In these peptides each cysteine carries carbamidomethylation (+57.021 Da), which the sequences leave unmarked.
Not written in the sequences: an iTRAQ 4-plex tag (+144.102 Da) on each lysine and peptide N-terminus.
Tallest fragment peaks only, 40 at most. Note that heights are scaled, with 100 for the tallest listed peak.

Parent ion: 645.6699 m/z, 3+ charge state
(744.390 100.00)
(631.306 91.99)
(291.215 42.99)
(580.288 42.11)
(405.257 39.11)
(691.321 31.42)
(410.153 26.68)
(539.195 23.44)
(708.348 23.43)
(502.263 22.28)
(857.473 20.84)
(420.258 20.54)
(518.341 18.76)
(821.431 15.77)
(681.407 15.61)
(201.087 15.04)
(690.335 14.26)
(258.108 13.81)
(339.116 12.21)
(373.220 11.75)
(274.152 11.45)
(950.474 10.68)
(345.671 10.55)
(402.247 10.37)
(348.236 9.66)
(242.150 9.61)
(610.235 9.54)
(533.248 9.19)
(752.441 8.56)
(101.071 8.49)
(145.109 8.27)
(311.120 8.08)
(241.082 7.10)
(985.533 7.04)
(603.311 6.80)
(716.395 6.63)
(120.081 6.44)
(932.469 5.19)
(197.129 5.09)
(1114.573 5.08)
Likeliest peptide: EVEELLQEIQCEK (firm)
Mods: only the fixed ones
Elemental formula: C77[13C]6H139N19[15N]2O29S
Calculated mass: 1933.9910 Da
Explained intensity: 72%
Bonds covered: 12 of 12
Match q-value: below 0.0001
Measured neutral mass: 1933.988 Da
Stretches of unproven order: none
Fragment annotation: b5 744.39 | b4 631.31 | y1 291.22 | y3 580.29 | y4-NH3 691.32 | y4 708.35 | b3 502.26 | b6 857.47 | y2 420.26 | y5 821.43 | y4-H2O 690.34 | int QE 258.11 | b2 373.22 | b1 274.15 | y6 950.47 | y4-H2O++ 345.67 | y2-H2O 402.25 | int LQ 242.15 | Q immonium 101.07 | tag ion 145.11 | b7 985.53 | a4 603.31 | a5 716.40 | y6-H2O 932.47 | b8 1114.57

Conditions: The origin of the sample is Mus musculus. Protease used: trypsin. For these measurements the instrument was Q Exactive.